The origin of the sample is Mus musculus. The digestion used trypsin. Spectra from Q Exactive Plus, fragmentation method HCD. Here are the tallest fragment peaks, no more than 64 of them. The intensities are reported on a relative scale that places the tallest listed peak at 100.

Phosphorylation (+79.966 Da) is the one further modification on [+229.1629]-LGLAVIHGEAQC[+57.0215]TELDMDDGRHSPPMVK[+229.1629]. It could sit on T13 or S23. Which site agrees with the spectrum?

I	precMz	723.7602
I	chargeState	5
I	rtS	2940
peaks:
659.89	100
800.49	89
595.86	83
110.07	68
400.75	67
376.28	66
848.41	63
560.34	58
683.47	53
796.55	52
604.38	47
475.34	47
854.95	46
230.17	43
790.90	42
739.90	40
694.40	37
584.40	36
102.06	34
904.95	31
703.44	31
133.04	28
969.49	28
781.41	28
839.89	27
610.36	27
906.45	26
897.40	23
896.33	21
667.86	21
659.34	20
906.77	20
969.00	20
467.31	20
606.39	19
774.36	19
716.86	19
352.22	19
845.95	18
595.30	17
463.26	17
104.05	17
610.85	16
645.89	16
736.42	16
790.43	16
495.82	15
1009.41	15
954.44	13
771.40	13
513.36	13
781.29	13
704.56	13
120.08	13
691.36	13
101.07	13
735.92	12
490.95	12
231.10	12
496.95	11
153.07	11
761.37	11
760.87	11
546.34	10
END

Localized to S23: [+229.1629]-LGLAVIHGEAQC[+57.0215]TELDMDDGRHS[+79.9663]PPMVK[+229.1629]. y12++ at 839.89, b14++ at 854.95 and y13++ at 897.40 will fit S23 but will not fit T13.

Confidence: 0.99
Ion assignments: 101.07 = immonium Q, 102.06 = immonium E, 104.05 = immonium M, 110.07 = immonium H, 133.04 = immonium C(cam), 230.17 = intact tag, 231.10 = internal TE, 352.22 = y4++, 376.28 = y1, 400.75 = y5++, 467.31 = b7++, 475.34 = y2, 495.82 = b8++, 513.36 = b3, 560.34 = b9++, 584.40 = b4, 595.86 = b10++, 606.39 = y3, 610.36 = y9-H3PO4++, 659.34 = y9++, 659.89 = b11++, 667.86 = y10-H3PO4++, 683.47 = b5, 703.44 = y4, 716.86 = y10++, 739.90 = b12++, 774.36 = y11++, 781.41 = b13-H2O++, 790.43 = b13++, 790.90 = y12-H3PO4++, 796.55 = b6, 800.49 = y5, 839.89 = y12++, 845.95 = b14-H2O++, 848.41 = y13-H3PO4++, 854.95 = b14++, 897.40 = y13++, 904.95 = y14-H3PO4++, 969.00 = b16++